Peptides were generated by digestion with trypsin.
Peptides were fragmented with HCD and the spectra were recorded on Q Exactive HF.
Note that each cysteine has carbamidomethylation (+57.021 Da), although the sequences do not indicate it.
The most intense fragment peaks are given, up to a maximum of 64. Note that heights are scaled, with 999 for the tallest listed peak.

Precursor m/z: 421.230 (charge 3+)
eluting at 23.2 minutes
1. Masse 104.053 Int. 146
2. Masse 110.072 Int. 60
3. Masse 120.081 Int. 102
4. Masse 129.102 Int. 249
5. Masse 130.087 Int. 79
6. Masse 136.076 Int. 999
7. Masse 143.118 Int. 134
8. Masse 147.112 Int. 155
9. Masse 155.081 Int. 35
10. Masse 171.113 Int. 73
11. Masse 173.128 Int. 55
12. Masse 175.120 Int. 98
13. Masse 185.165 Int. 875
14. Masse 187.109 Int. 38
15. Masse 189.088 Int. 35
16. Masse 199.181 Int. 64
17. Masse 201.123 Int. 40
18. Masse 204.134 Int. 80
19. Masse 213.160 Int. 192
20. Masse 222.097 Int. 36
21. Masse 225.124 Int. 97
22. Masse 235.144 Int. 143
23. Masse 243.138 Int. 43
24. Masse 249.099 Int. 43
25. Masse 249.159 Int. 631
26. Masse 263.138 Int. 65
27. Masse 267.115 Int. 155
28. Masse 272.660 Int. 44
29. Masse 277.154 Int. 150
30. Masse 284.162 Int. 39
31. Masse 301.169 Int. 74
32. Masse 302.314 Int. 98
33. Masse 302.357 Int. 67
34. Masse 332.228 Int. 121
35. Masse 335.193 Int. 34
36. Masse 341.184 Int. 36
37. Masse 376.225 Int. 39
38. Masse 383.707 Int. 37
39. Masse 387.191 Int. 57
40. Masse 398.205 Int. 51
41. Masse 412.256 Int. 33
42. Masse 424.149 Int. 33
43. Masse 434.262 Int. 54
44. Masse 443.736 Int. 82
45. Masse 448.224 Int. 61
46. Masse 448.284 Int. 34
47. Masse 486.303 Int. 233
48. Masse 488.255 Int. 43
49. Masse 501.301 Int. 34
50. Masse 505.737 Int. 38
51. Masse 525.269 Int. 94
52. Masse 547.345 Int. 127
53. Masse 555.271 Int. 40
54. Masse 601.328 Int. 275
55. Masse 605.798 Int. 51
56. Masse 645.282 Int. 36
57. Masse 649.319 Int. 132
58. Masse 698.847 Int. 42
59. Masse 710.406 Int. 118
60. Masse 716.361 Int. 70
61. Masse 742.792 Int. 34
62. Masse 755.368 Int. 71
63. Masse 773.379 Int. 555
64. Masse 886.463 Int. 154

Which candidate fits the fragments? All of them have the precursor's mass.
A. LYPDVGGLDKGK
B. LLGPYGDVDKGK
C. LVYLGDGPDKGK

LVYLGDGPDKGK, option C. The counts of b and y ions that match are 4 for A, 5 for B and 14 for C.

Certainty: firm, 99%
Interpreted peaks: y1-H2O (129.10), y1-NH3 (130.09), Y immonium (136.08), internal-LG-CO (143.12), y1 (147.11), internal-GP (155.08), internal-LG (171.11), a2 (185.17), y2-NH3 (187.11), y2 (204.13), b2 (213.16), internal-VY-CO (235.14), internal-YL-CO (249.16), internal-VY (263.14), y5++ (272.66), internal-YL (277.15), y6++ (301.17), y3 (332.23), internal-PDK (341.18), b3 (376.23), y8++ (387.19), internal-GPDK (398.21), y9++ (443.74), y10++ (525.27), y6 (601.33), y7 (716.36), y8-H2O (755.37), y8 (773.38), y9 (886.46)